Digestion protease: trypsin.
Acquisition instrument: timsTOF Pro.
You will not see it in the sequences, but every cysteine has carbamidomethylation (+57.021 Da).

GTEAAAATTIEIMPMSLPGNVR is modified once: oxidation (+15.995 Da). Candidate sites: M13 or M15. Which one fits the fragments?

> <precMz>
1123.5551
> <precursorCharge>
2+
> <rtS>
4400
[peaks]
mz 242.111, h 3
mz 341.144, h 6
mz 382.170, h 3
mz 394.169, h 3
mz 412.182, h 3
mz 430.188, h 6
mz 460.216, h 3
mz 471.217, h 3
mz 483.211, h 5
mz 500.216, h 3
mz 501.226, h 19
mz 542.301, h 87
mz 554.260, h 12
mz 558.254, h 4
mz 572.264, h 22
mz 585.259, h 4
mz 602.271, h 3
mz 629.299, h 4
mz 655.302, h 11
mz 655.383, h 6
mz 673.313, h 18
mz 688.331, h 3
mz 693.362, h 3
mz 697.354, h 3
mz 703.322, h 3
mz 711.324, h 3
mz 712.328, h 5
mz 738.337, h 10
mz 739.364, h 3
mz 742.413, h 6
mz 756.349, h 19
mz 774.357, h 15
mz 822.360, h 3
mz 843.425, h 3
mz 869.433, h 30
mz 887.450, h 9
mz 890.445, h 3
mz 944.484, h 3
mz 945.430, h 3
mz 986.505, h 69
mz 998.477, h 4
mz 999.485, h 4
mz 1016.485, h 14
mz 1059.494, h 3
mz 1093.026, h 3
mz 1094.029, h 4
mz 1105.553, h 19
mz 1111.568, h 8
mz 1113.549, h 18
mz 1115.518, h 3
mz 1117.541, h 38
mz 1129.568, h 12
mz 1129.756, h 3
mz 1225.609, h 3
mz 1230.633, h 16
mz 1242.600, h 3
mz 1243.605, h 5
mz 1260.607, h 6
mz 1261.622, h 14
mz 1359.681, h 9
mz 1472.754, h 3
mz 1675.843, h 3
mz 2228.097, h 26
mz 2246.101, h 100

The modification is located at M15, i.e. GTEAAAATTIEIMPM[Oxidation]SLPGNVR. Evidence: y9 at 986.505 and b13 at 1260.607. Fits M15. Does not fit M13.

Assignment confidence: near certain, 99%
Labelled peaks: 2246.101 is prec, 542.301 is y5, 986.505 is y9, 1117.541 is y10, 869.433 is b10-H2O, 572.264 is b7, 501.226 is b6, 756.349 is b9-H2O, 673.313 is b8, 1230.633 is y11, 774.357 is b9, 1016.485 is b11, 1129.568 is b12, 554.260 is b7-H2O, 655.302 is b8-H2O, 887.450 is b10, 1359.681 is y12, 1111.568 is b12-H2O, 1260.607 is b13, 655.383 is y6, 742.413 is y7, 430.188 is b5, 341.144 is b4-H2O, 483.211 is b6-H2O, 999.485 is b11-H2O isotope, 998.477 is b11-H2O, 412.182 is b5-H2O, 1472.754 is y13, 1242.600 is b13-H2O, 944.484 is y18(2+)